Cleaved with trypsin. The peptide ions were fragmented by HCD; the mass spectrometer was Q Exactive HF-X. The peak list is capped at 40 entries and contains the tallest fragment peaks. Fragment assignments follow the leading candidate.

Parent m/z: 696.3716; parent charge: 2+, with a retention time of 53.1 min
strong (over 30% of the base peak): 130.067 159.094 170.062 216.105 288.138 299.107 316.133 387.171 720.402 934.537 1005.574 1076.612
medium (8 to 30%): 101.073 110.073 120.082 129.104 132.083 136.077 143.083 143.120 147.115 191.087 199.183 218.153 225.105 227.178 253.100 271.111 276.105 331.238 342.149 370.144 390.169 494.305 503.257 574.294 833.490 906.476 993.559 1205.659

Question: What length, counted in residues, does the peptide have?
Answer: 12 residues in total.

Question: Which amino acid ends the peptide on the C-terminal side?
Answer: It is lysine (K).

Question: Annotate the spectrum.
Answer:
  147.115 y1
  218.153 y2
  331.238 y3
  494.305 y4
  720.402 y6
  833.490 y7
  934.537 y8
  1005.574 y9
  1076.612 y10
  1205.659 y11
  316.133 b2
  387.171 b3
  129.104 y1-H2O
  288.138 a2
  143.083 internal-AA
  390.169 internal-PEY
  503.257 internal-LPEY
  574.294 internal-PEYLA
  136.077 imm Y
  159.094 imm W

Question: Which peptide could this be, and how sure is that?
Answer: WEAATLPEYLAK 99%

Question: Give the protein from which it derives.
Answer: Phosphoglucomutase (KII88_03315, A0AB35FYM2, Leuconostoc gelidum), residues 10 to 21 (shared; other genes: 2).

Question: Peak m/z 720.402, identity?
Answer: The signal at m/z 720.402 is annotated y6: the last 6 residues (PEYLAK), charge 1+.

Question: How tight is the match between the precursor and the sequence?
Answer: Error +11.0 ppm vs. calculated m/z 696.3639.